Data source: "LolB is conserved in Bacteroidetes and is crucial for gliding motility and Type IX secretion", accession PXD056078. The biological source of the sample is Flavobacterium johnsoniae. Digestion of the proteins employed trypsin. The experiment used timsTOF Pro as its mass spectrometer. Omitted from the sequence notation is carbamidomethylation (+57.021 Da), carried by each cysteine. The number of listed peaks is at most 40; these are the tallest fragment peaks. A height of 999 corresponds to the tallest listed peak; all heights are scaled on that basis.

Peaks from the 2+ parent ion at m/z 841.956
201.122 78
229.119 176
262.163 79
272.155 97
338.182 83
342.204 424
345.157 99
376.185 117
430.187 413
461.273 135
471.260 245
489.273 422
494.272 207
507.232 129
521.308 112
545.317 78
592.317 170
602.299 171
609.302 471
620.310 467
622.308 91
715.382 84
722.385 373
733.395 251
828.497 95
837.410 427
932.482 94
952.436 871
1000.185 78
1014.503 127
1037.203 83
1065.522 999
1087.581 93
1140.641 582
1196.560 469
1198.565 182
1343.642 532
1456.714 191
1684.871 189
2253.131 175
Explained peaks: 430.19 (b3); 622.31 (b5-H2O); 828.50 (y8); 837.41 (b7-H2O); 1140.64 (y11)
Putative IDs:
1. GWWLPQSAVLNLGNK (tentative)
Observed mass: 1681.897 Da
Looks chimeric with: EVIFMIDDIDGVYR [z=2] - 229.12 (b2); 338.18 (y2); 342.20 (b3); 489.27 (b4); 494.27 (y4); 609.30 (y5); 620.31 (b5); 722.39 (y6); 733.40 (b6); 952.44 (y8); 1065.52 (y9); 1196.56 (y10); 1456.71 (y12)